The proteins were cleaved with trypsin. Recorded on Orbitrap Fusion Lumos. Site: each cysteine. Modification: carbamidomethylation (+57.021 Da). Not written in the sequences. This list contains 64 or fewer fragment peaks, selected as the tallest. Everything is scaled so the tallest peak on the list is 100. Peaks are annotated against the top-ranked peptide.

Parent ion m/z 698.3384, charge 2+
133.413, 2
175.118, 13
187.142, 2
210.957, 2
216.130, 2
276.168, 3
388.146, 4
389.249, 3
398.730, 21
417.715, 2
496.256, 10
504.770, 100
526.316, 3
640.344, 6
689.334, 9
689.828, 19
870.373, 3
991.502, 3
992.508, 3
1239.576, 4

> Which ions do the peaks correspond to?
ion	m/z
y(1)	175.118
y(2)	276.168
y(3)	389.249
y(4)	526.316
y(5)	640.344
y(6)²⁺	398.730
y(8)²⁺	504.770
b(4)	388.146
b(8)	870.373
y(8)-NH3	991.502
y(8)-NH3²⁺	496.256
parent-H2O²⁺	689.334
parent-NH3²⁺	689.828
y(8)-NH3 iso1	992.508

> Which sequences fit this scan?
ASNDPDRNHLTR
Confidence: 99%

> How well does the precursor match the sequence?
The theoretical value, m/z 698.3398, yields a relative error of -2.0 ppm.